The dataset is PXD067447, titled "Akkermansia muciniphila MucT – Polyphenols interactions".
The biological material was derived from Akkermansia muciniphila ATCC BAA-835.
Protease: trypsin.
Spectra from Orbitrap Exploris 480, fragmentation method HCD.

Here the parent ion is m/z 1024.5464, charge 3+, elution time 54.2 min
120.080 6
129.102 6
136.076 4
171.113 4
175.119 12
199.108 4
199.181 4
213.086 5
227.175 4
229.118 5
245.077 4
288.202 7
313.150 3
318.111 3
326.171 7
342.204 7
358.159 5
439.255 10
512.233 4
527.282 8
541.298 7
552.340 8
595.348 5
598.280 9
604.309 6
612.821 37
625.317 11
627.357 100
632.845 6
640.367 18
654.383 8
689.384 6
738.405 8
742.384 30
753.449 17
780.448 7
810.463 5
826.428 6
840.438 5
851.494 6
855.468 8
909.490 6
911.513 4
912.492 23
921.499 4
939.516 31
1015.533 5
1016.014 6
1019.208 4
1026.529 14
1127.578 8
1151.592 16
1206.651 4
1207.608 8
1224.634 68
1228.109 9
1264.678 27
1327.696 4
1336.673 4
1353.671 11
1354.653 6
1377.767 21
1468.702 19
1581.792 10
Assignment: VGLADALLGEPDLLILDEPTNGLDPNQIR
Est. probability: 99%
Mods: none
Molecular formula: C135H223N35O46
Precursor error: -0.4 ppm
Intensity explained: 81%
Cleavages seen: 20 of 28
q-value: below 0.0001
Protein match: ABC transporter related (Amuc_0003, B2UL61)
Organism: Akkermansia muciniphila
Measured neutral mass: 3070.617 Da
Order taken from the database: V1-A6, P11-D12, P25-Q27
Marked peaks:
129.102,a_2
171.113,internal GL
175.119,y_1
199.108,internal PT
199.181,internal LL-CO
213.086,internal PD
227.175,internal LL
229.118,internal DL
245.077,internal DE
288.202,y_2
313.150,internal PTN
326.171,internal PDL
342.204,internal DLL
358.159,internal LDE
439.255,internal PDLL
527.282,b_6
552.340,internal PDLLI
598.280,internal PTNGLD
604.309,y_11-NH3^2
612.821,y_11^2
627.357,y_5
640.367,b_7
742.384,y_6
753.449,b_8
810.463,b_9
855.468,y_7
912.492,y_8
921.499,b_10-H2O
939.516,b_10
1026.529,y_9
1127.578,y_10
1151.592,b_12
1207.608,y_11-NH3
1224.634,y_11
1264.678,b_13
1353.671,y_12
1377.767,b_14
1468.702,y_13
1581.792,y_14